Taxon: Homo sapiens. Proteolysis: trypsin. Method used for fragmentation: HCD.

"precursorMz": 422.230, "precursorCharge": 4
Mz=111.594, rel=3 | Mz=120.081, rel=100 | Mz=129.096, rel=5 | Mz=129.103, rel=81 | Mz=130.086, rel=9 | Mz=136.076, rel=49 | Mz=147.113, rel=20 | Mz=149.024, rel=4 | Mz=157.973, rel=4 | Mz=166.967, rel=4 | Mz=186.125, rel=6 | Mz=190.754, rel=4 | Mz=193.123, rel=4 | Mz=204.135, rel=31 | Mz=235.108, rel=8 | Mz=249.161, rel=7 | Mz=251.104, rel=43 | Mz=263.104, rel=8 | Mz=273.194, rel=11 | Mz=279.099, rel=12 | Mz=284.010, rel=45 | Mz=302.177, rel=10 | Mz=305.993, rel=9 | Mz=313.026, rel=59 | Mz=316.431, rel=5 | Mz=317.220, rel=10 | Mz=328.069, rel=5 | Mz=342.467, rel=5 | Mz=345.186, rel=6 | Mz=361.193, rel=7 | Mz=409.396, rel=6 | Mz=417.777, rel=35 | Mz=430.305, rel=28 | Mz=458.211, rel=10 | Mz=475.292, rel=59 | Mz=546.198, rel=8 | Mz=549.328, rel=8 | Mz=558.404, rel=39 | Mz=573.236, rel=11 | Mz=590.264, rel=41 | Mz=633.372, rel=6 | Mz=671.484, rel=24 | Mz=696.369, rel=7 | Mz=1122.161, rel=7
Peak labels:
y1: 147.113
y2: 204.135
y3: 317.220
y4: 430.305
y5: 558.404
y6: 671.484
y7²⁺: 417.777
y8²⁺: 475.292
b3: 361.193
b5: 590.264
y1-H2O: 129.103
y1-NH3: 130.086
y2-H2O: 186.125
b4-NH3: 458.211
b5-NH3: 573.236
internal DF-CO: 235.108
internal DY-CO: 251.104
internal DF: 263.104
internal DY: 279.099
imm(F): 120.081
imm(Y): 136.076
Assignment: KTMNDFDYLKLLGK (prob. 99%)
Modified residues: none
Calculated mass: 1684.8858 Da
Share of listed intensity explained: 73%
Cleavages seen: 10 of 13
From protein: RAC-gamma serine/threonine-protein kinase (AKT3, Q9Y243)
Position in protein: 143-156